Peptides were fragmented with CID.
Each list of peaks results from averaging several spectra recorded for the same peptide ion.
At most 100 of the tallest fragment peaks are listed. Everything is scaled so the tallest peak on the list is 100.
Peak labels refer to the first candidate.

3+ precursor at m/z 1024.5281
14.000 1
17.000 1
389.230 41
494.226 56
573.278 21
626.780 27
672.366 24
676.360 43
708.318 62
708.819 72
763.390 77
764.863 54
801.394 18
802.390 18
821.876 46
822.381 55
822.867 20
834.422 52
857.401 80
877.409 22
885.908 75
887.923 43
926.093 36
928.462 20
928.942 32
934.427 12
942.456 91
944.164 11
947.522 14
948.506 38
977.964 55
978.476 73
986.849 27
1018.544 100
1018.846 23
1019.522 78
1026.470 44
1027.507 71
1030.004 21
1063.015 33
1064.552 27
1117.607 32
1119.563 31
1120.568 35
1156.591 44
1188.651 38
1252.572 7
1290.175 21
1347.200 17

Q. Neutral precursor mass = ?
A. Result 3070.562 Da; calc: (m/z − 1.00728) × 3.

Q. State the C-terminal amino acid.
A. K (lysine).

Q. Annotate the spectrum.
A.
389.230,y3 +LEK
676.360,y5 +TW
763.390,y6 +S
834.422,y7 +A
947.522,y8 +L
1018.544,y9 +A
1117.607,y10 +V
1188.651,y11 +A
494.226,b4
801.394,b7 +GLH
1252.572,b11
626.780,b11^2
708.318,b12^2 +Y
764.863,b13^2 +I
821.876,b14^2 +N
857.401,b15^2 +A
885.908,b16^2 +G
942.456,b17^2 +L
977.964,b18^2 +A
1027.507,b19^2 +V
1063.015,b20^2 +A
1119.563,b21^2 +L
877.409,b16-NH3^2
1018.846,prec-NH3^3
708.819,b12^2 M+1
802.390,b7 M+1
822.381,b14^2 M+1
978.476,b18^2 M+1

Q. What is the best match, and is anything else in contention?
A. DQHLGLHGEHQYINAGLAVALASTWLEK
Assignment confidence: 99%
Close rivals: none in contention

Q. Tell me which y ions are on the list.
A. y3, y5, y6, y7, y8, y9, y10 and y11.